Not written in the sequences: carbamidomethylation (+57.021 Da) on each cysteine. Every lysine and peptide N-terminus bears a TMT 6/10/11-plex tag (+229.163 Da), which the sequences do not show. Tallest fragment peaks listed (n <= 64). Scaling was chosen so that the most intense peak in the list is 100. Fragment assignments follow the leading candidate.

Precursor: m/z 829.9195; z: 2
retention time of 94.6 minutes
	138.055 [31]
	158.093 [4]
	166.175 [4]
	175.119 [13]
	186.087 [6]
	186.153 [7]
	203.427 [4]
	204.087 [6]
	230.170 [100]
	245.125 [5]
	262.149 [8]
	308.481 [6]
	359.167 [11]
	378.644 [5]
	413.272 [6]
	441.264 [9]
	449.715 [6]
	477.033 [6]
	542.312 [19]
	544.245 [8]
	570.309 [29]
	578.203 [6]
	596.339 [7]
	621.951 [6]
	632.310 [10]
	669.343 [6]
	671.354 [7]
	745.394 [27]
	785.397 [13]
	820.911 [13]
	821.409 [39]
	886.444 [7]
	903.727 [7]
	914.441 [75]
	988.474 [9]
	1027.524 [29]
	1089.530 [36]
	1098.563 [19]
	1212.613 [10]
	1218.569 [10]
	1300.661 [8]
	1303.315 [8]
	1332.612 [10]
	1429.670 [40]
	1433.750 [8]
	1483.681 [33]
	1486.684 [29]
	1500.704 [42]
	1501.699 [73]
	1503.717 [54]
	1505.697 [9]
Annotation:
175.119  y1 +R
262.149  y2 +S
632.310  y6
745.394  y7 +I
988.474  y9 +NE
1089.530  y10 +T
1218.569  y11 +E
1332.612  y12 +N
441.264  b2 +PN
570.309  b3 +E
671.354  b4 +T
785.397  b5 +N
914.441  b6 +E
1027.524  b7 +I
1098.563  b8 +A
1212.613  b9 +N
158.093  y1-NH3
245.125  y2-NH3
359.167  y3-NH3
544.245  y5-NH3
413.272  a2
542.312  a3
886.444  a6
820.911  precursor-H2O++
821.409  precursor-NH3++
186.087  int AN
230.170  whole tag
Ranked matches:
  PNETNEIANANSR, confident, 99%
Modified residues: only the fixed ones
Chemical formula: C64[13C]4H112N21[15N]O26
Precursor error: +1.3 ppm
Backbone bonds with an ion: 11 of 12
From protein: Large ribosomal subunit protein eL19 (RPL19, P84098)
Residues: 26-38
Species: Homo sapiens
Neutral mass: 1657.824 Da
Cleavage: one end was not made by the enzyme

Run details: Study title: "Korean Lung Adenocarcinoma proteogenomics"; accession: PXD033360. Sample: Homo sapiens. The sample: material: lung tissue; clinical group: never-smoker lung adenocarcinoma without EGFR or ALK alteration; extract: tryptic peptides, high-pH reversed-phase fraction, global proteome; fraction: 11. The digestion used trypsin. Spectra were recorded on Q Exactive using HCD fragmentation.